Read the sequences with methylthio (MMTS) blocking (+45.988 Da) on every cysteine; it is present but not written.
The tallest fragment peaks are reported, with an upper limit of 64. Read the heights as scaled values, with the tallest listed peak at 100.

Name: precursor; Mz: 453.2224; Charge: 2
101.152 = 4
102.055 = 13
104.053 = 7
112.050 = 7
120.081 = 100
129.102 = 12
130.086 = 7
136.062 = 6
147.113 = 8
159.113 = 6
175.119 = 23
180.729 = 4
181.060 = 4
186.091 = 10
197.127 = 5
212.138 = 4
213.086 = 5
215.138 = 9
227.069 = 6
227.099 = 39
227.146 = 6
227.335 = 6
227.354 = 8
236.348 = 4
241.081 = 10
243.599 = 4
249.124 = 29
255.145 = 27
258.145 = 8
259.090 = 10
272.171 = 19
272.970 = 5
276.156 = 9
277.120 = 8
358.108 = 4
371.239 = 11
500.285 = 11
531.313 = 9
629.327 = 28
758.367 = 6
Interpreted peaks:
102.06	immonium E
120.08	immonium F
175.12	y1+
197.13	VP internal
241.08	EE-H2O internal
249.12	a2+
255.15	y2-NH3+
259.09	EE internal
272.17	y2+
277.12	b2+
371.24	y3+
500.29	y4+
629.33	y5+
758.37	y6+
Rank 1: FEEEVPR
Assignment confidence: almost certain, 99%
Calculated mass: 904.4290 Da
Error: +1.3 ppm
Intensity explained: 60%
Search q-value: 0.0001
Species: Homo sapiens
Observed mass: 904.430 Da
Residues the ladder does not order: none

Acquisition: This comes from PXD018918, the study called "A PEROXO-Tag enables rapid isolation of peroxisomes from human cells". Origin (species): Homo sapiens. Experimental condition: strain: HEK293T; material: whole-cell lysate; extract: none (whole-cell digest); pool: Control-PEROXO and HA-PEROXO cells combined, high pH fractionated. Proteolytic enzyme: trypsin. The instrument used was Q Exactive HF-X.